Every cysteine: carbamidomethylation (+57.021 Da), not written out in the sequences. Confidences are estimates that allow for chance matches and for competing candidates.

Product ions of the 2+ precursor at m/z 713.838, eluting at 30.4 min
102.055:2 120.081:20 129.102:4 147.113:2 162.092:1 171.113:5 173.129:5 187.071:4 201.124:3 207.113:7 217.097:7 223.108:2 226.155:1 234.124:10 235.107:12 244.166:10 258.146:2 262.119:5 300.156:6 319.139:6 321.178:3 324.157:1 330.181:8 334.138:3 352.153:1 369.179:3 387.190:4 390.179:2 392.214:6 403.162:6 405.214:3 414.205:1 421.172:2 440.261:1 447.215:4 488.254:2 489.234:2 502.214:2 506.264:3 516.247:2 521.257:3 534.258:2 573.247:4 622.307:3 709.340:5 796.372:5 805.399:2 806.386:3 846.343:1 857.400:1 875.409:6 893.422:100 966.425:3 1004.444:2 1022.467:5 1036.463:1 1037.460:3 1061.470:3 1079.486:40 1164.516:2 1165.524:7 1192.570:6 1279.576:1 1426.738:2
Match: FSIGEPSSTEASSK
Estimated confidence: high
PTMs: none | Chemical formula: C60H95N15O25 | Cleavages seen: 11 of 13 | Organism: Sordaria macrospora | Measured neutral mass: 1425.661 Da
Peak labels:
* 147.113 = y1
* 321.178 = y3
* 392.214 = y4
* 521.257 = y5
* 622.307 = y6
* 709.340 = y7
* 796.372 = y8
* 893.422 = y9
* 447.215 = y9++
* 1022.467 = y10
* 1079.486 = y11
* 1192.570 = y12
* 235.107 = b2
* 405.214 = b4
* 534.258 = b5
* 129.102 = y1-H2O
* 390.179 = y8-NH3++
* 875.409 = y9-H2O
* 1061.470 = y11-H2O
* 217.097 = b2-H2O
* 330.181 = b3-H2O
* 516.247 = b5-H2O
* 207.113 = a2
* 506.264 = a5
* 171.113 = internal-IG
* 173.129 = internal-SI-CO
* 187.071 = internal-GE
* 201.124 = internal-SI
* 258.146 = internal-SIG
* 300.156 = internal-IGE
* 387.190 = internal-SIGE
* 502.214 = internal-PSSTE
* 102.055 = immonium E
* 120.081 = immonium F

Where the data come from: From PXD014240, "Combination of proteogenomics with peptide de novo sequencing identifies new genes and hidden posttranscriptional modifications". Species of origin: Sordaria macrospora. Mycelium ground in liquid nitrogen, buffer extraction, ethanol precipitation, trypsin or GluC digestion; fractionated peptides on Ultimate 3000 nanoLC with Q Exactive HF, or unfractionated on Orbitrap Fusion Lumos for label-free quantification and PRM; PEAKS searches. Sample details: strain: R19027 (wild type); genotype: wild type; genome: PRJNA391581; material: mycelium; time: 7 days; medium: BMM liquid medium; method: trypsin digestion, pH 8. Proteolysis: trypsin.